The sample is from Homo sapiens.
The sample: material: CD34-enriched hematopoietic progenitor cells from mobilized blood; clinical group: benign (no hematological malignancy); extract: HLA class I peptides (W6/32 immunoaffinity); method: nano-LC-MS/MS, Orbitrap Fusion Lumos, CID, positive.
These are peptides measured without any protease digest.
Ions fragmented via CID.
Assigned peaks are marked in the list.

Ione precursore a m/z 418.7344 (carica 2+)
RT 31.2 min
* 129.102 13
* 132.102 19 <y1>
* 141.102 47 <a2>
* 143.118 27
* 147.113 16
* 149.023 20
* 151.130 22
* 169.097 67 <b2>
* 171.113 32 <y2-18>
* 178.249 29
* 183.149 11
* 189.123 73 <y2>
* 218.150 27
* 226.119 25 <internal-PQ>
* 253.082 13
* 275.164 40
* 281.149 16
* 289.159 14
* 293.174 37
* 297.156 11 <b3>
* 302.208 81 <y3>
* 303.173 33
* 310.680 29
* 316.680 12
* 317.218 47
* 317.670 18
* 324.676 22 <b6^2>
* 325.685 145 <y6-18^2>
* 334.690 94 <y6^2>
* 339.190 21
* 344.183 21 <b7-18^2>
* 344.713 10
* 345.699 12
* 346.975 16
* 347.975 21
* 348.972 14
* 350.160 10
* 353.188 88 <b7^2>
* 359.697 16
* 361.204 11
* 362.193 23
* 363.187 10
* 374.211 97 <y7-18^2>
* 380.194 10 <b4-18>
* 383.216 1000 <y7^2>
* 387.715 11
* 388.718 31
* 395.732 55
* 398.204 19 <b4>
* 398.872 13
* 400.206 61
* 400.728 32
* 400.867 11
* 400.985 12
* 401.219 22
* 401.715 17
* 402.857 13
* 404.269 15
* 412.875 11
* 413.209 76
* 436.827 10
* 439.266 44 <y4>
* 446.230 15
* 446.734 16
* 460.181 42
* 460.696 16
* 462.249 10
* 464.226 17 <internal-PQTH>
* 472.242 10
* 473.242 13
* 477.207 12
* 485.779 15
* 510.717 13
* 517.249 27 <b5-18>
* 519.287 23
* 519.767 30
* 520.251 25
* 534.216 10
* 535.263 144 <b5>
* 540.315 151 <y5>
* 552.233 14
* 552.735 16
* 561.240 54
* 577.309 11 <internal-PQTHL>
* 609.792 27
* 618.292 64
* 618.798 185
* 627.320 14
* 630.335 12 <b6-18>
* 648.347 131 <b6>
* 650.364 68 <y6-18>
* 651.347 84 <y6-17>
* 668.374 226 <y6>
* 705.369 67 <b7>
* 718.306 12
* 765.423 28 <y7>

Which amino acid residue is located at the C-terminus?
L/I = leucine or isoleucine.

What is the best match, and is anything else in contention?
APQTHLGL, probability 99%

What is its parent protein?
EF-hand domain-containing protein D1 (EFHD1, Q9BUP0), residues 124 to 131 (shared; other genes: 1).

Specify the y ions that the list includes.
y1, y2, y3, y4, y5, y6 and y7.